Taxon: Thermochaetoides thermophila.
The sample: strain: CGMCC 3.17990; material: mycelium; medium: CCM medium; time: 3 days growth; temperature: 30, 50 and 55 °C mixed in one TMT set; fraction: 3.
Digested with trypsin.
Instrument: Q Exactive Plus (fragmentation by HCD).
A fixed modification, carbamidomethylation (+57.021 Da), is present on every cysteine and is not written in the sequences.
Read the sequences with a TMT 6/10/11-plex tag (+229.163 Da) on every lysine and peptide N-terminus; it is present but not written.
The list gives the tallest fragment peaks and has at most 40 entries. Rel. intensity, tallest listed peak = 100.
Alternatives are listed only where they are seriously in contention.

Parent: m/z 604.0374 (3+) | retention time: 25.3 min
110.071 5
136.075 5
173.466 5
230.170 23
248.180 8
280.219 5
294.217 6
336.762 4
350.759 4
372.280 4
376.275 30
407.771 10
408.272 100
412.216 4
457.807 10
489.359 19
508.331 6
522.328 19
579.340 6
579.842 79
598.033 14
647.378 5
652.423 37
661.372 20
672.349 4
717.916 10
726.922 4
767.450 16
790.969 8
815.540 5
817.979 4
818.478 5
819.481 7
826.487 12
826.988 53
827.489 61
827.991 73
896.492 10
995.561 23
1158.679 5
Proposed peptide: KLDVEDYLK
Match confidence: almost certain
Mods: only the fixed ones; Chemical formula: C75[13C]12H143N14[15N]3O23; Monoisotopic mass: 1809.0856 Da; Bonds covered: 8 of 8; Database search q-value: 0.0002; Protein: Amino-acid acetyltransferase, mitochondrial (CTHT_0032970, G0S5H4); Protein positions: 470-478; Neutral mass: 1809.090 Da; Order not fixed by the main ion series: none
Explained peaks:
110.071 5 n/a
136.075 5 imm(Y)
173.466 5 n/a
230.170 23 tag ion
248.180 8 n/a
280.219 5 n/a
294.217 6 b1 2+
336.762 4 n/a
350.759 4 b2 2+
372.280 4 n/a
376.275 30 y1
407.771 10 n/a
408.272 100 b3 2+
412.216 4 n/a
457.807 10 b4 2+
489.359 19 y2
508.331 6 n/a
522.328 19 b5 2+
579.340 6 n/a
579.842 79 b6 2+
598.033 14 parent-H2O 3+
647.378 5 n/a
652.423 37 y3
661.372 20 b7 2+
672.349 4 n/a
717.916 10 b8 2+
726.922 4 n/a
767.450 16 y4
790.969 8 n/a
815.540 5 b3
817.979 4 n/a
818.478 5 n/a
819.481 7 n/a
826.487 12 n/a
826.988 53 n/a
827.489 61 n/a
827.991 73 n/a
896.492 10 y5
995.561 23 y6
1158.679 5 b6